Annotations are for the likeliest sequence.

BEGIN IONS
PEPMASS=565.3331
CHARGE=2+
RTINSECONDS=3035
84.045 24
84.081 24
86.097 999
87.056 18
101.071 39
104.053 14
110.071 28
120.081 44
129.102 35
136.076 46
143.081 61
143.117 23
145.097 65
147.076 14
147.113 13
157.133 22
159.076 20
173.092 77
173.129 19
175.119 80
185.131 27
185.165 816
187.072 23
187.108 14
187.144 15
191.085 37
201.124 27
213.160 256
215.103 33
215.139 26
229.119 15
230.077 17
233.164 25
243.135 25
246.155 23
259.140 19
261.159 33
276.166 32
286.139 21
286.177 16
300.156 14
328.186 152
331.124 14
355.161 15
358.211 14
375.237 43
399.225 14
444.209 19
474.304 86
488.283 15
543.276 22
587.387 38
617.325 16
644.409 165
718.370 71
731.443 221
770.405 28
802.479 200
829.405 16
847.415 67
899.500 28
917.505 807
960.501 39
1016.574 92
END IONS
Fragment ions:
m/z 175.119: y(1)
m/z 276.166: y(2)
m/z 375.237: y(3)
m/z 474.304: y(4)
m/z 587.387: y(5)
m/z 644.409: y(6)
m/z 731.443: y(7)
m/z 802.479: y(8)
m/z 917.505: y(9)
m/z 1016.574: y(10)
m/z 213.160: b(2)
m/z 328.186: b(3)
m/z 399.225: b(4)
m/z 543.276: b(6)
m/z 259.140: y(2)-NH3
m/z 358.211: y(3)-NH3
m/z 899.500: y(9)-H2O
m/z 185.165: a(2)
m/z 159.076: internal-AS
m/z 173.129: internal-VT-CO
m/z 187.072: internal-DA
m/z 187.108: internal-VD-CO
m/z 201.124: internal-VT
m/z 215.103: internal-VD
m/z 286.139: internal-VDA
m/z 331.124: internal-DASG
m/z 86.097: imm(L/I)
ID: IVDASGIVVTR
Probability correct: 99%
Formula: C49H88N14O16; Mass error: +1.2 ppm; Bonds covered: 10 of 10; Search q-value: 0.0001

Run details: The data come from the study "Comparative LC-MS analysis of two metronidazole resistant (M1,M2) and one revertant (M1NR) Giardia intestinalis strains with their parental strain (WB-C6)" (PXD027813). Material from Giardia lamblia ATCC 50803 was analysed. Proteomic comparison of two UV-mutagenesis-derived, in vitro selected metronidazole-resistant Giardia intestinalis lines (M1, M2) and a spontaneous sensitive revertant (M1NR) with their parental line WB-C6, to find changes underlying metronidazole resistance. Four replicates per line were grown without metronidazole; M1 was also grown with 20 µM metronidazole. Sample details: material: trophozoite cells; medium: TYI-S-33; strain: WB-C6; genotype: parental, metronidazole sensitive. Protein digestion was performed with trypsin. Note that the data were acquired on Q Exactive Plus with HCD fragmentation.